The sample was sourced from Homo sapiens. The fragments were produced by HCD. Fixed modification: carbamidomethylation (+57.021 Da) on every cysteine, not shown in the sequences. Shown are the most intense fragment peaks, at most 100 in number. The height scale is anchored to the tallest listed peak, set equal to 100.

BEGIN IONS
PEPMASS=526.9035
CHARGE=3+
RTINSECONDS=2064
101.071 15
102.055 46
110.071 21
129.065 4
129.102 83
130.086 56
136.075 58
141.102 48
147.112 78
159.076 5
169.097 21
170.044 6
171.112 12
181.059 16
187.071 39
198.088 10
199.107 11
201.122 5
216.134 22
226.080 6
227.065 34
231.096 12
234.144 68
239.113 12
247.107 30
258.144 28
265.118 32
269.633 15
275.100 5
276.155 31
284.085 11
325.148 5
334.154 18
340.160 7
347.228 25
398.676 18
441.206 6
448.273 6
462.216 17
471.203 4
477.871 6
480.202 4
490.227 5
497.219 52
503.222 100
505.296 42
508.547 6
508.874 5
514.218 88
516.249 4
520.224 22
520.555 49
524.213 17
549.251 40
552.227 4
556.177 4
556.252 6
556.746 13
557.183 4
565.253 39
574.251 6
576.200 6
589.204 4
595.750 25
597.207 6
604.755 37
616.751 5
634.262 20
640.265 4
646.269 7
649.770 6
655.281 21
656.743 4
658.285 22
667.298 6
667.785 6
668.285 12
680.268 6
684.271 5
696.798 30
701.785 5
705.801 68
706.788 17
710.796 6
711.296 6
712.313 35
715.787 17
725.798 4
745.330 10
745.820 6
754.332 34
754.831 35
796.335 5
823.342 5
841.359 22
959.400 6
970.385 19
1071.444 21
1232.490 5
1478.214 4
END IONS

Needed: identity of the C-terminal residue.
Lysine [K].

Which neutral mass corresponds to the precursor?
The calculation (m/z − 1.00728) × 3 returns 1577.689 Da.

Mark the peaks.
102.055 (imm(E)) | 110.071 (imm(H)) | 129.102 (y1-H2O) | 130.086 (y1-NH3) | 136.075 (imm(Y)) | 141.102 (a2) | 147.112 (y1) | 169.097 (b2) | 258.144 (y2-H2O) | 276.155 (y2) | 340.160 (TTH internal) | 441.206 (TTHT internal) | 462.216 (y4) | 503.222 (y13³⁺) | 549.251 (y5) | 595.750 (y10-H2O²⁺) | 604.755 (y10²⁺) | 646.269 (y11-H2O²⁺) | 655.281 (y11²⁺) | 667.298 (PTTHTE internal) | 696.798 (y12-H2O²⁺) | 705.801 (y12²⁺) | 712.313 (y6) | 745.330 (y13-H2O²⁺) | 745.820 (y13-NH3²⁺) | 754.332 (y13²⁺) | 754.831 (y13²⁺ 13C) | 823.342 (y7-H2O) | 841.359 (y7) | 1071.444 (y9)

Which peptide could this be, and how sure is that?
{"APTTHTEEYSGEEK": "high, 99%"}